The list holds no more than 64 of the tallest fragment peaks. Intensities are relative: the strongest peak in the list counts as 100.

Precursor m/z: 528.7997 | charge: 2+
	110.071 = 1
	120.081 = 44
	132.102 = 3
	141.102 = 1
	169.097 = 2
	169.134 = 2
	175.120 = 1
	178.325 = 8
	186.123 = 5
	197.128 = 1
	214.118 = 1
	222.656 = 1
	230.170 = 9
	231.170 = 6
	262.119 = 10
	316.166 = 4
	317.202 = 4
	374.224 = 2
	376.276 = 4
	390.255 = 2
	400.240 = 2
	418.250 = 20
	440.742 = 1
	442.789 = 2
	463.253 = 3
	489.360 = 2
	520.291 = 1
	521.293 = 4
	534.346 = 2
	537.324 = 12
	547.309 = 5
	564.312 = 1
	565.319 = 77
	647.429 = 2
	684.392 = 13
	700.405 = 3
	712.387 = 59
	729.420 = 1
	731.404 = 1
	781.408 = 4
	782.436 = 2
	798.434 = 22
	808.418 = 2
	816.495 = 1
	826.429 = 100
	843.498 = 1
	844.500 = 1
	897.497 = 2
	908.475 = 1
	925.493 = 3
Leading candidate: [TMT6plex]-STFFNVL (99%)
Mods: a TMT 6/10/11-plex tag on the N-terminus | Elemental formula: C48[13C]4H78N9[15N]O13 | Error: -0.6 ppm | Explained intensity: 88% | Backbone bonds with an ion: 6 of 6 | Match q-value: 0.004 | Protein match: Obg-like ATPase 1 (OLA1, Q9NTK5) | Residues: 36-42 | Protein's organism: Homo sapiens | Termini: one end was not made by the enzyme
Fragment ions: F immonium at 120.081 | y1+ at 132.102 | internal NV-CO at 186.123 | internal NV at 214.118 | cleaved tag at 230.170 | y2+ at 231.170 | internal FN at 262.119 | b1+ at 317.202 | a2+ at 390.255 | b2-H2O+ at 400.240 | b2+ at 418.250 | prec-NH3++ at 520.291 | a3+ at 537.324 | b3-H2O+ at 547.309 | b3+ at 565.319 | a4+ at 684.392 | b4+ at 712.387 | a5+ at 798.434 | b5-H2O+ at 808.418 | b5+ at 826.429 | a6+ at 897.497 | b6-NH3+ at 908.475 | b6+ at 925.493

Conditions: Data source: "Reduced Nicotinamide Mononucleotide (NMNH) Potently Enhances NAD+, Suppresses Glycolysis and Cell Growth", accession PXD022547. Derived from Homo sapiens. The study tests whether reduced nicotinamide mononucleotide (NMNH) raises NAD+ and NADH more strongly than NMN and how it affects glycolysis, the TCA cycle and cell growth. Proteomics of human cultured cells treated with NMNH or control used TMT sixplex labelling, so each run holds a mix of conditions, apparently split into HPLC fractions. The sample: material: cultured cells. Proteins were proteolysed with trypsin. Acquisition: HCD on Orbitrap Fusion Lumos.